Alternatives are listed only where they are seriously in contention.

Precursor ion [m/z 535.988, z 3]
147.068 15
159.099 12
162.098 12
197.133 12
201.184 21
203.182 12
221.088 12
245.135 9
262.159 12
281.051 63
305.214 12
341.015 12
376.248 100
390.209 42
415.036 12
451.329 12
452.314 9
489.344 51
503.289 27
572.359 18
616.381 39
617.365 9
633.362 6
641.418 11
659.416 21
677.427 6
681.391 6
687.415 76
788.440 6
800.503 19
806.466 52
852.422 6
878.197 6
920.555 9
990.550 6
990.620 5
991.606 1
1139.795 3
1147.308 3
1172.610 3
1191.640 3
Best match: (itraq8)-ALTSEIALLQSR
How sure: 0.99
Could also be: none in contention
Calculated monoisotopic mass: 1604.9404 Da
Explained intensity: 54%
Bond coverage: 7 of 11
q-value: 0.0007
Measured neutral mass: 1604.942 Da
Residues whose order the peaks leave open: L2-S4, Q10-R12
Matched peaks: whole tag = 305.214, b1 = 376.248, y3 = 390.209, y4 = 503.289, b3-H2O = 572.359, y5 = 616.381, b4-H2O = 659.416, b4 = 677.427, y6 = 687.415, b5-H2O = 788.440, y7 = 800.503, b5 = 806.466

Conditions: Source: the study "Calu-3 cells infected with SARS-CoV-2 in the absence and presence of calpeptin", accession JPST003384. Sample: Homo sapiens. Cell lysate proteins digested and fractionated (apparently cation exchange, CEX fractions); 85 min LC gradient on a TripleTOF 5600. Recorded for this sample: strain: Calu-3; material: cells. Enzyme: trypsin. Recorded on TripleTOF 5600.